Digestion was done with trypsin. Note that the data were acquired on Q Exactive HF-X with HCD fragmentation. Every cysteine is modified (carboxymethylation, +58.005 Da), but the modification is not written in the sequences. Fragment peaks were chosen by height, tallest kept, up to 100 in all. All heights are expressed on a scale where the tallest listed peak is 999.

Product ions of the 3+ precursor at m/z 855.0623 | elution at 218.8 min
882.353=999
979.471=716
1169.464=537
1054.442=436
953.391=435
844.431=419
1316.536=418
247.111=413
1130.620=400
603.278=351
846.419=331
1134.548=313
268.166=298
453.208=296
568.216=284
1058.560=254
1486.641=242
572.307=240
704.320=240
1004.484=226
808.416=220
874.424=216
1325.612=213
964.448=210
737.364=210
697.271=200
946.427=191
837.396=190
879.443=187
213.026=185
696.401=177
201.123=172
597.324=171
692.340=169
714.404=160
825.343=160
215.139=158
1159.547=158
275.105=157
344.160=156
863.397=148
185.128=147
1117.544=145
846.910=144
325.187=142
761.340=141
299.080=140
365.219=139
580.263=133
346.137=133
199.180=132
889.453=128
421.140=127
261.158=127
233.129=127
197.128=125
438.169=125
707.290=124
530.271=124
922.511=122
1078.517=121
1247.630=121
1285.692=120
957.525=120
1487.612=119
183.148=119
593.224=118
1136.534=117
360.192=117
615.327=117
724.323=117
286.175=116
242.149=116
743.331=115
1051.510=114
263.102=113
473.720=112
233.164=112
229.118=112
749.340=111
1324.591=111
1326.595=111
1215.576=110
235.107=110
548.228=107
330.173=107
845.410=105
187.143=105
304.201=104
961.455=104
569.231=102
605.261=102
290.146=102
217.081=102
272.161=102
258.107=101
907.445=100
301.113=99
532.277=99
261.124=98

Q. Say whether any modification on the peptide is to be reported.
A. Modified: yes (oxidation on M2).

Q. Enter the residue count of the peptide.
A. Peptide length = 23 residues.

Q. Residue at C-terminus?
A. Arginine (R).

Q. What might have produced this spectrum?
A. VM[Oxidation]IGGEPYTLGLFDTAGQEDYDR
How sure: confident, 99%

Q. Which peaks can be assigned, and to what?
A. y(7) at 882.353, y(10) at 1169.464, y(9) at 1054.442, y(8) at 953.391, y(11) at 1316.536, b(2) at 247.111, b(6) at 603.278, b(11) at 1134.548, y(3) at 453.208, y(13) at 1486.641, b(9) at 964.448, y(5) at 697.271, b(9)-H2O at 946.427, y(6) at 825.343, b(8) at 863.397, b(12) at 1247.630, b(3) at 360.192, y(2) at 290.146, TLG internal at 272.161, PYTLG internal at 532.277